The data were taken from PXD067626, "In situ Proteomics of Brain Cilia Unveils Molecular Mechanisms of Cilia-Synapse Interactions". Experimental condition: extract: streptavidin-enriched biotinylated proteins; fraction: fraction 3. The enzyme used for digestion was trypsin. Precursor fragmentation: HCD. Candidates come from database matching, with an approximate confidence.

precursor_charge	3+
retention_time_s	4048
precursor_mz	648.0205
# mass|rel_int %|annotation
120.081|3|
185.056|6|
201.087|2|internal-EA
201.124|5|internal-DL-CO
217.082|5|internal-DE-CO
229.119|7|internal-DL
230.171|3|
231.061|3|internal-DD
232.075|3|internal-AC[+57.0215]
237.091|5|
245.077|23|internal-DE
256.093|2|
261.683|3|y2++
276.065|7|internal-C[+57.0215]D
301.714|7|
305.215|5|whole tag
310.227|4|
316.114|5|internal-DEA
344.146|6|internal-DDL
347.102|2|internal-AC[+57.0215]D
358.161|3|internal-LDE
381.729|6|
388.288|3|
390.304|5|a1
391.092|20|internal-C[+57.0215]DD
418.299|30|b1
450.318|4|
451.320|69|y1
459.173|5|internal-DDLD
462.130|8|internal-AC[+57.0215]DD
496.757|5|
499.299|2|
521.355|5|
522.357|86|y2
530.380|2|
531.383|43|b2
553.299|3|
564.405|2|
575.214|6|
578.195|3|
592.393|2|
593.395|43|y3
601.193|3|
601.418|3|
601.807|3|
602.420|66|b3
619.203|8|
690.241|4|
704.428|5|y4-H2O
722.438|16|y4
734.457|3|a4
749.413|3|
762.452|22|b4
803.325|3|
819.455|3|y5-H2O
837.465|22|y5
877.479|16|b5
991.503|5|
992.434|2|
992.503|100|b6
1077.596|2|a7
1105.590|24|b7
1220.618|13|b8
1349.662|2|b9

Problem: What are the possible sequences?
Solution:
- [+304.2071]-ILAC[+57.0215]DDLDEAAK[+304.2071], probability 99%